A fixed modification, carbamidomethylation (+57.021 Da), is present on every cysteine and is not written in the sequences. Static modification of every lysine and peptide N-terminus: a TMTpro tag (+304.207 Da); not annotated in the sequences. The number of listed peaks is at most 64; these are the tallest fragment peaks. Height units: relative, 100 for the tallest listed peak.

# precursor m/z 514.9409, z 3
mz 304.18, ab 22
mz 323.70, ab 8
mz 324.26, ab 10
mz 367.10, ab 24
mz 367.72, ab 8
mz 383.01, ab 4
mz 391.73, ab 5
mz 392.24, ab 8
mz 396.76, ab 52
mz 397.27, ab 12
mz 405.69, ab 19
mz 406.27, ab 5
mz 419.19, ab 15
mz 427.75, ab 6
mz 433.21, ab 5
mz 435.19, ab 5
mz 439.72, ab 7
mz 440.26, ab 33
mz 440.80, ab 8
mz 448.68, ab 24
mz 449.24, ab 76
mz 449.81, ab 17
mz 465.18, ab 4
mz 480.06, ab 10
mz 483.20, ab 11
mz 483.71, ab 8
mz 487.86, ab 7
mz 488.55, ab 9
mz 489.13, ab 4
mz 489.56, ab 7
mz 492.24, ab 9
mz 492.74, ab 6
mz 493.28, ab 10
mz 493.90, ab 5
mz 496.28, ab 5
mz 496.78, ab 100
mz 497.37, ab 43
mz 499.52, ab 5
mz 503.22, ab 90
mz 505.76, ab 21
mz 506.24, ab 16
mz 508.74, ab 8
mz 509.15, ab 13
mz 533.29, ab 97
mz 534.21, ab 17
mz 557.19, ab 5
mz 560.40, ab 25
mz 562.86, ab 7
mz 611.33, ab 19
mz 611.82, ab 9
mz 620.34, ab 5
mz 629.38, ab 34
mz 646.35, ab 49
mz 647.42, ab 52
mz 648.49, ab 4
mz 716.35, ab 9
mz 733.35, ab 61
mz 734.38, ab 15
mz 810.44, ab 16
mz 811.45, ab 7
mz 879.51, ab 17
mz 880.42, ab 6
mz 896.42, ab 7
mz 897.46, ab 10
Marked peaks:
| m/z | ion |
|---|---|
| 304.18 | y2 +ER |
| 419.19 | y3 +D |
| 533.29 | y4 +N |
| 646.35 | y5 +I |
| 323.70 | y5²⁺ |
| 733.35 | y6 +S |
| 367.10 | y6²⁺ |
| 896.42 | y7 +Y |
| 448.68 | y7²⁺ |
| 492.24 | y8²⁺ +S |
| 560.40 | b3 +IAA |
| 647.42 | b4 +S |
| 810.44 | b5 +Y |
| 405.69 | b5²⁺ |
| 897.46 | b6 +S |
| 505.76 | b7²⁺ +I |
| 562.86 | b8²⁺ +N |
| 620.34 | b9²⁺ +D |
| 716.35 | y6-NH3 |
| 629.38 | b4-H2O |
| 396.76 | b5-H2O²⁺ |
| 879.51 | b6-H2O |
| 496.78 | b7-H2O²⁺ |
| 611.33 | b9-H2O²⁺ |
| 509.15 | p-H2O³⁺ |
| 534.21 | y4 M+1 |
| 648.49 | b4 M+1 |
| 734.38 | y6 M+1 |
| 811.45 | b5 M+1 |
| 880.42 | b6-H2O M+1 |
Ranked matches:
1. IAASYSINDER, probability 99%
Mods: only the fixed ones; Elemental formula: C60[13C]7H108N16[15N]2O23; Species: Streptomyces formicae; Neutral mass: 1541.801 Da; Specificity: one end was not made by the enzyme; Order not shown by the fragments: I1-A3, E10-R11

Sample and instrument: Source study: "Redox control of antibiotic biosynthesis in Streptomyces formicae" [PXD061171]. The origin of the sample is Streptomyces formicae. The proteins underwent trypsin digestion. Instrument: Orbitrap Eclipse, CID. Fragments were measured at unit resolution, so match them within 0.5 m/z.